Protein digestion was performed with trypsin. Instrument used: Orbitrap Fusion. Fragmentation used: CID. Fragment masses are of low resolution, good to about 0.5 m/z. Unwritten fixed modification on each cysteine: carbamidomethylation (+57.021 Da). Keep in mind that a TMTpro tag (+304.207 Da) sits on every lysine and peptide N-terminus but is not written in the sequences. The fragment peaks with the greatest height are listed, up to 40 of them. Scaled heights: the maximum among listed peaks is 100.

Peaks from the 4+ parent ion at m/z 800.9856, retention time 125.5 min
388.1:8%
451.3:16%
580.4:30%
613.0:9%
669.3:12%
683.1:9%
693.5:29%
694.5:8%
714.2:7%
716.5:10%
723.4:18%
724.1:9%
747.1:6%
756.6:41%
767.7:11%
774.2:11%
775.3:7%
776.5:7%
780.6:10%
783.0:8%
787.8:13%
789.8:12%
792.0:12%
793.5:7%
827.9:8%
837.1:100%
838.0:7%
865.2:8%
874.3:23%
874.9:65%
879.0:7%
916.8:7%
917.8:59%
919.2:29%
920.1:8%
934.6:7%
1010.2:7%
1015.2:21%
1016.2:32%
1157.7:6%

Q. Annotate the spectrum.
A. 451.3 -> y1 +K; 580.4 -> y2 +E; 693.5 -> y3 +L; 934.6 -> y5 +QL; 683.1 -> y9++; 1016.2 -> y12++ +KPH; 1157.7 -> y15++ +GIL; 919.2 -> b11++; 669.3 -> b13+++ +PA; 837.1 -> b17+++; 874.9 -> b18+++ +L; 917.8 -> b19+++ +E; 756.6 -> b15+++ or b4-H2O; 694.5 -> y3 isotope

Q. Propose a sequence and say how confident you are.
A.
- NVQQIGILKPHPAYVQLLEK (confident)

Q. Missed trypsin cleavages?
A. No missed cleavages.

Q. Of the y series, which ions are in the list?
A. y1, y2, y3, y5, y9, y12 and y15.

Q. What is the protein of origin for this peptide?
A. DNA-directed RNA polymerase, mitochondrial (POLRMT, O00411), residues 614 to 633.